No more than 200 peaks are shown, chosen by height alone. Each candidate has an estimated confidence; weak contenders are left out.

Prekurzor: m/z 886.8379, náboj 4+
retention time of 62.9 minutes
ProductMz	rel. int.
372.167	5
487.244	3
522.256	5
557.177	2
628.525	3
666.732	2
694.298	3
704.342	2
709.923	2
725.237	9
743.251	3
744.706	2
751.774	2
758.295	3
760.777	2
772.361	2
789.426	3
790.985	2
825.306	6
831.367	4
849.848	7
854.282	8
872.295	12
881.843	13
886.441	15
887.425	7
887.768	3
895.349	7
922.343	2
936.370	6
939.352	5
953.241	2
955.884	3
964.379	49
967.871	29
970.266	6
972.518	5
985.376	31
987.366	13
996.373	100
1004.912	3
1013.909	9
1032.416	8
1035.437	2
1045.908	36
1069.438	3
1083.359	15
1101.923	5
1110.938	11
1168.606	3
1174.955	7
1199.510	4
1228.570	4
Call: EDNS[+79.9663]EGEEILEEVGGDLEEEDDHHM[+15.9949]EFC[+57.0215]R
Posterior probability: 99%
Other possibilities: nothing close
Chemical formula: C139H207N38O65PS2
Theoretical neutral mass: 3543.3239 Da
Precursor error: -0.4 ppm
Bonds covered: 13 of 28
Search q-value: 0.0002
From protein: Chromodomain-helicase-DNA-binding protein 4 (CHD4, Q14839)
Position in protein: 425-453
Organism: Homo sapiens
Fragment assignments: 557.177 (b5-98); 694.298 (y5-64); 743.251 (b7-98); 751.774 (y11-18^2); 758.295 (y5); 760.777 (y11^2); 825.306 (y12^2); 849.848 (y13-64^2); 872.295 (b8-98); 881.843 (y13^2); 895.349 (y6); 939.352 (y14^2); 953.241 (b8-17); 964.379 (y16-64^2); 967.871 (y15^2); 970.266 (b8); 985.376 (b9-98); 987.366 (y16-18^2); 996.373 (y16^2); 1013.909 (y17-64^2); 1032.416 (y7); 1045.908 (y17^2); 1083.359 (b9); 1101.923 (y18-17^2); 1174.955 (y19^2)

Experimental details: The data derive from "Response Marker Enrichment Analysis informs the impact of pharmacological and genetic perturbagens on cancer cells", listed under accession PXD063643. This one is from Homo sapiens. Recorded for this sample: strain: P31/FUJ; material: acute myeloid leukaemia cell line cells; health: acute myeloid leukaemia; treatment: cytarabine; dose: 2 µM; time: 24 h; extract: phosphopeptide enrichment (TiO2). The peptides result from digestion with trypsin. Source instrument: Q Exactive.